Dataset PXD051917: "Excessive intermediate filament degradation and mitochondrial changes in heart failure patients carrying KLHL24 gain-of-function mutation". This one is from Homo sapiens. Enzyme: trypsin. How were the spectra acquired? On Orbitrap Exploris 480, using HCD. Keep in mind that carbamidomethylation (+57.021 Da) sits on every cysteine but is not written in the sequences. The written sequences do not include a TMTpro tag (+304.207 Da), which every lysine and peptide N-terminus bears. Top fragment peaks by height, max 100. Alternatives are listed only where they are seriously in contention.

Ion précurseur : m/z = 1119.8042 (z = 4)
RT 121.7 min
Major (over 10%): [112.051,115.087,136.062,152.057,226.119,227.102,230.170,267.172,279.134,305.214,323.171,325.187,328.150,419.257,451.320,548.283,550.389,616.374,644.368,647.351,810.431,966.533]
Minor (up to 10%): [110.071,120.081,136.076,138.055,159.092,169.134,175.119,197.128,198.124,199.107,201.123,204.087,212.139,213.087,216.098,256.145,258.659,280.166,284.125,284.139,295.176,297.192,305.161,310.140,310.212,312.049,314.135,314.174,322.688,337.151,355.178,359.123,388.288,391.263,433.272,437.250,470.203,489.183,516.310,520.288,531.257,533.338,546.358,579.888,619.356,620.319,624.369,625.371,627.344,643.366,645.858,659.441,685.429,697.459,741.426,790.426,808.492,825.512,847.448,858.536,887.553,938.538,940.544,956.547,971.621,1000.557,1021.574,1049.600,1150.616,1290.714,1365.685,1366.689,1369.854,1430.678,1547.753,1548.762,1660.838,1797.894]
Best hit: NPQPPQPQVPETPWADEGGSVYHLTDEDFDQFVK - good, 90%
Calculated mass: 4475.1843 Da; Precursor mass error: +0.8 ppm; Explained intensity: 49%; Backbone bonds with an ion: 14 of 33; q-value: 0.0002; Taxon: Homo sapiens; Precursor neutral mass: 4475.188 Da
Labelled peaks: {"451.320": "y1", "550.389": "y2", "697.459": "y3", "825.512": "y4", "940.544": "y5", "1547.753": "y10", "1660.838": "y11", "1797.894": "y12", "419.257": "b1", "516.310": "b2", "644.368": "b3", "741.426": "b4", "966.533": "b6", "1290.714": "b9", "808.492": "y4-NH3", "627.344": "b3-NH3", "391.263": "a1", "616.374": "a3", "938.538": "a6", "310.140": "int. PET-H2O", "323.171": "int. PQP", "325.187": "int. PQV", "328.150": "int. PET", "355.178": "int. PWA", "470.203": "int. PWAD", "548.283": "int. PQPPQ", "647.351": "int. PPQPQV", "110.071": "imm H", "120.081": "imm F", "136.076": "imm Y", "159.092": "imm W", "305.214": "whole tag", "1548.762": "y10 iso1"}